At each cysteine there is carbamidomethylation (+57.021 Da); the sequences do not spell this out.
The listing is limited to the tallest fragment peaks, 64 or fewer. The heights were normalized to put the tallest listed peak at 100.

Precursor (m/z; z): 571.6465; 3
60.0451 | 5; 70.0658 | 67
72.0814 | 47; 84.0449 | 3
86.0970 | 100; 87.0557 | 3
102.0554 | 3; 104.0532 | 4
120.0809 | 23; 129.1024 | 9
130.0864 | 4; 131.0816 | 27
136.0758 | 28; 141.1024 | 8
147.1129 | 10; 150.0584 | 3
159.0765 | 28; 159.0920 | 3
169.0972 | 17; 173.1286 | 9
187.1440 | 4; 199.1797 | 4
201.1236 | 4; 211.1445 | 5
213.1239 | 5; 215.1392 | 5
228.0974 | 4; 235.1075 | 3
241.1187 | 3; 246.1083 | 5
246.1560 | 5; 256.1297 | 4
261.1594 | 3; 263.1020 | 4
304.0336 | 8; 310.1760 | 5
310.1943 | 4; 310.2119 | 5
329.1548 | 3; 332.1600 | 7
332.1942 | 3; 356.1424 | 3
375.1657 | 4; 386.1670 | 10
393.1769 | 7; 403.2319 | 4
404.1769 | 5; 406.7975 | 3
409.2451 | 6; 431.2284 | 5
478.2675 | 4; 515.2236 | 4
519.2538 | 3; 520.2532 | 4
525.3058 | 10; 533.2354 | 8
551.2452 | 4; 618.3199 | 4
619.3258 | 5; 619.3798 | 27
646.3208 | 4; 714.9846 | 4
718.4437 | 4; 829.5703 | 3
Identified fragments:
| m/z | ion |
|---|---|
| 147.1129 | y1 +K |
| 310.1760 | y2 +Y |
| 409.2451 | y3 +V |
| 619.3798 | y5 +PI |
| 310.1943 | y5 2+ |
| 718.4437 | y6 +V |
| 525.3058 | y9 2+ +PAY |
| 159.0765 | b2 +SA |
| 246.1083 | b3 +S |
| 404.1769 | b5 +SA |
| 551.2452 | b6 +F |
| 129.1024 | y1-H2O |
| 130.0864 | y1-NH3 |
| 228.0974 | b3-H2O |
| 386.1670 | b5-H2O |
| 533.2354 | b6-H2O |
| 646.3208 | b7-H2O |
| 60.0451 | a1 |
| 131.0816 | a2 |
| 141.1024 | int PA-CO |
| 169.0972 | int PA |
| 211.1445 | int LP |
| 235.1075 | int AY |
| 261.1594 | int FL |
| 310.2119 | int VPI |
| 332.1600 | int PAY |
| 332.1942 | int AFL |
| 393.1769 | int SSAF |
| 431.2284 | int PAYV |
| 70.0658 | P immonium |
| 72.0814 | V immonium |
| 86.0970 | L/I immonium |
| 120.0809 | F immonium |
| 136.0758 | Y immonium |
Sequence: SASSAFLPAYVPIVYK
Confidence: 99%
Calculated mass: 1711.9185 Da
Error: -0.5 ppm
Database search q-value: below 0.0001
Neutral mass: 1711.918 Da

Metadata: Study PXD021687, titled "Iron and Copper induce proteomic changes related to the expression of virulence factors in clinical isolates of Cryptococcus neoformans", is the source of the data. Species of origin: Cryptococcus neoformans VNI. Experimental condition: strain: clinical isolate 2807 (VNI); material: cytoplasmic protein extract of yeast cells; medium: minimal medium. Proteins were cut into peptides with trypsin. Note that the instrument was Q Exactive HF.